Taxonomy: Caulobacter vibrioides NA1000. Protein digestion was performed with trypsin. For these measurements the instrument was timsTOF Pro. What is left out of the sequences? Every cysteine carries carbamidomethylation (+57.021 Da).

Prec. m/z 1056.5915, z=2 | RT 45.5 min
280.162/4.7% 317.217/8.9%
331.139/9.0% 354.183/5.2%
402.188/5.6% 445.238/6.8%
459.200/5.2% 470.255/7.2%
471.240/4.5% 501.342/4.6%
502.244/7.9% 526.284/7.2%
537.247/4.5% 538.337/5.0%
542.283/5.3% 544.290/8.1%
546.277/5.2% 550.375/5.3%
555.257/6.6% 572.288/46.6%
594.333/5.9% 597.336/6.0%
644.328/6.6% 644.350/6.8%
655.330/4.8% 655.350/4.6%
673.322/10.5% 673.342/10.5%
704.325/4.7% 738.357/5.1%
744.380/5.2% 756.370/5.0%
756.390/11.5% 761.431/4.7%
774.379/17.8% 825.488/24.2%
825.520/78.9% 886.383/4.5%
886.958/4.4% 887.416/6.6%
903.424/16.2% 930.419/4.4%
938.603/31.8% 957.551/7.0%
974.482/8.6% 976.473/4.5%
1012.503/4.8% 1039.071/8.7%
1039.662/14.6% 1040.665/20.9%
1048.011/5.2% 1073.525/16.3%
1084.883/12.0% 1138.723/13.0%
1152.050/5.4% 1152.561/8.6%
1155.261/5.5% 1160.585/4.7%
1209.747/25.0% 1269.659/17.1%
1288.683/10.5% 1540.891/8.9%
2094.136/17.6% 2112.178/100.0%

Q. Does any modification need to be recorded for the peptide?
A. No, none to report.

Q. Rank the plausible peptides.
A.
* AQMAGITTEAVTLPVQIAGLK | near certain, 99%

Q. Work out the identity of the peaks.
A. y3 at 317.217; b3 at 331.139; b4 at 402.188; b5 at 459.200; y5 at 501.342; a6 at 544.290; b6-NH3 at 555.257; b6 at 572.288; b7-H2O at 655.330; b7 at 673.342; b8-H2O at 756.370; b8 at 774.379; y8 at 825.520; b9-NH3 at 886.383; b9 at 903.424; y9 at 938.603; y10 at 1039.662; b11 at 1073.525; y11 at 1138.723; y12 at 1209.747; b13-H2O at 1269.659; y15 at 1540.891; precursor at 2112.178

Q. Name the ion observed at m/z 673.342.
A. Identity of m/z 673.342: b7 - the first 7 residues (AQMAGIT), charge 1+.

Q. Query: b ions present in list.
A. b3, b4, b5, b6, b7, b8, b9 and b11.

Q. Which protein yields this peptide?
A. Aspartate protease (CCNA_00508, A0A0H3C3W8), residues 65 to 85.

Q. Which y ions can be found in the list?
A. y3, y5, y8, y9, y10, y11, y12 and y15.